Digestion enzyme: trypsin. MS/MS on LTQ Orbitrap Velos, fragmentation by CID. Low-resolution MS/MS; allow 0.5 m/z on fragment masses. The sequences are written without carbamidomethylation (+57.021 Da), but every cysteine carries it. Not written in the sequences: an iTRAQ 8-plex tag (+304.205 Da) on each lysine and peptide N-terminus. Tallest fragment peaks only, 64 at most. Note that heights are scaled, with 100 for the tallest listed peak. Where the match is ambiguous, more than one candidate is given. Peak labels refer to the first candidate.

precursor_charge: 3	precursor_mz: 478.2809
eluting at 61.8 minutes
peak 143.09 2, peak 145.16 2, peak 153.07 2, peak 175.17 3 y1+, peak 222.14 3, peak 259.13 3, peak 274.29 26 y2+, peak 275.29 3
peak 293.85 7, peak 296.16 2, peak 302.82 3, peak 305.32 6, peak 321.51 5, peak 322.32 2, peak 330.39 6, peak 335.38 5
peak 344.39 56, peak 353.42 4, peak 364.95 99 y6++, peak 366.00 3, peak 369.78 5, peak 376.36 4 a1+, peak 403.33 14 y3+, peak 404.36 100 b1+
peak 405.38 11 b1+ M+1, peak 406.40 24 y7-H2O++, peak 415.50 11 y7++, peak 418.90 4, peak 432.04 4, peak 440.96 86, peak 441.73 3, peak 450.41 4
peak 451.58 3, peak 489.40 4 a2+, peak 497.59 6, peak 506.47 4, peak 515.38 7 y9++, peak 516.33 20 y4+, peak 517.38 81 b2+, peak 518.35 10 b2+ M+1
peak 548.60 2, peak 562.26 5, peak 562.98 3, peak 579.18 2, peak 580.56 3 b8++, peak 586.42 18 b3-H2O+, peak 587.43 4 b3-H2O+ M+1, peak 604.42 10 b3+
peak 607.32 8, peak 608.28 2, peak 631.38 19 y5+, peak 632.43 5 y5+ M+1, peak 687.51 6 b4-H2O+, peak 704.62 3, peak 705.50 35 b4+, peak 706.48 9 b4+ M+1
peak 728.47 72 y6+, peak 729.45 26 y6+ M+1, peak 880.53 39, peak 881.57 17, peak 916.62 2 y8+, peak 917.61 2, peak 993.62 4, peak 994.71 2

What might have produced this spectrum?
VLSTPDLEVR
Assignment confidence: secure

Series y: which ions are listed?
y1, y2, y3, y4, y5, y6, y7, y8 and y9.

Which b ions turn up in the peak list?
b1, b2, b3, b4 and b8.

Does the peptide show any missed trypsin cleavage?
None present.

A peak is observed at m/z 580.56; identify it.
Ion: b8++. m/z: 580.56. Corresponds to the first 8 residues (VLSTPDLE), charge 2+.